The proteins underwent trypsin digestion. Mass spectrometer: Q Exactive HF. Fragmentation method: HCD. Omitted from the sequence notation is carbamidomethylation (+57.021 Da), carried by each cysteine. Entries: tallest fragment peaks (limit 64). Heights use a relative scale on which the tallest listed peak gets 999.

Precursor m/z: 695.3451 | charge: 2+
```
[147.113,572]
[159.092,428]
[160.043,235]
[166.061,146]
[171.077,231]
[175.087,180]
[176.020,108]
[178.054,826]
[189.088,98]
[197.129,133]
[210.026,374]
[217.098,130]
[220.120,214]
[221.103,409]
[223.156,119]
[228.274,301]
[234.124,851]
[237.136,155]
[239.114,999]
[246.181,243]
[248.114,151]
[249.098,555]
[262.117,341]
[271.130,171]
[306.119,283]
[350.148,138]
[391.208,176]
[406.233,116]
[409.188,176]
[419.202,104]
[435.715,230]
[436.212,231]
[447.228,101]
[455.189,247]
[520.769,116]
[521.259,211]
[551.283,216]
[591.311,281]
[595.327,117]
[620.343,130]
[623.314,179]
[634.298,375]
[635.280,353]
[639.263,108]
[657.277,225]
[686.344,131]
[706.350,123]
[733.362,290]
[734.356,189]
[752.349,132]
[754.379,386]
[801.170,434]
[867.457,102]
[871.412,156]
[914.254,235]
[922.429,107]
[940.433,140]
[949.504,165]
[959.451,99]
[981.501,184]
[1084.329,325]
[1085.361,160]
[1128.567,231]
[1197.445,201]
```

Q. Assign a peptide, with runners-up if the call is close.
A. NFFNLYGQTTGK - 99%

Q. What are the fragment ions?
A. 234.124 (a2); 147.113 (y1); 754.379 (y7); 262.117 (b2); 591.311 (y6); 1128.567 (y10); 981.501 (y9); 409.188 (b3); 686.344 (parent-H2O^2); 406.233 (y4); 867.457 (y8)

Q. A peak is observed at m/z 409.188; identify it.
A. mz=409.188; ion=b3; description=the first 3 residues (NFF), charge 1+